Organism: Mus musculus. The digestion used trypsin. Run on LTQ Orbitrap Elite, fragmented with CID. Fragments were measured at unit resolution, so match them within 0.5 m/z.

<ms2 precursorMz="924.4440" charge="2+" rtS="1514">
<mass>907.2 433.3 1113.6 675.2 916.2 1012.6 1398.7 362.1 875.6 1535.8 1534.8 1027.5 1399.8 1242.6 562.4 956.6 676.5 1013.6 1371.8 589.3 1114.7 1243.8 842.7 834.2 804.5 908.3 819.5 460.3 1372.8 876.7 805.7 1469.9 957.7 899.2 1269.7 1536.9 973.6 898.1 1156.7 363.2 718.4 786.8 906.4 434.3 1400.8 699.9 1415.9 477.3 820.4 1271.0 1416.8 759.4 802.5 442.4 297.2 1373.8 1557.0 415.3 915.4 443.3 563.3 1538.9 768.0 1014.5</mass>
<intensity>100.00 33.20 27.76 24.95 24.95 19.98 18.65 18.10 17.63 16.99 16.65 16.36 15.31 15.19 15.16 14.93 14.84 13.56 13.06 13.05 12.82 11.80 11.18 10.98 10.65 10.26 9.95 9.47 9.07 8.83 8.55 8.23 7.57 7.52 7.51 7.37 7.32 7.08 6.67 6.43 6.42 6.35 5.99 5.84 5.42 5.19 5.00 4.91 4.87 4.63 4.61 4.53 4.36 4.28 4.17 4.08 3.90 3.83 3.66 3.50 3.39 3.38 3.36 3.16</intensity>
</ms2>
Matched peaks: y3 at 362.1, y4 at 433.3, y5 at 562.4, y6 at 675.2, y7 at 804.5, y8 at 875.6, y9 at 1012.6, y10 at 1113.6, y11 at 1242.6, y12 at 1371.8, y13 at 1534.8, y13++ at 768.0, b3 at 477.3, b7 at 973.6, b11 at 1415.9, y4-H2O at 415.3, b2-NH3 at 297.2, b3-NH3 at 460.3, b4-NH3 at 589.3, b5-NH3 at 718.4, b6-NH3 at 819.5, b7-NH3 at 956.6, b8-NH3 at 1027.5, b9-NH3 at 1156.7, b10-NH3 at 1269.7, b11-NH3 at 1398.7, y3 isotope at 363.2, y4 isotope at 434.3, y5 isotope at 563.3, b6-NH3 isotope at 820.4, y8 isotope at 876.7, b7-NH3 isotope at 957.7, y9 isotope at 1013.6, y10 isotope at 1114.7, y11 isotope at 1243.8, y12 isotope at 1372.8, b11-NH3 isotope at 1399.8, b11 isotope at 1416.8, y13 isotope at 1535.8
Candidate: QK(+57.02)YEETHAELEASQK
ID confidence: 0.50
Not ruled out: (+57.02)-QKYEETHAELEASQK (0.20)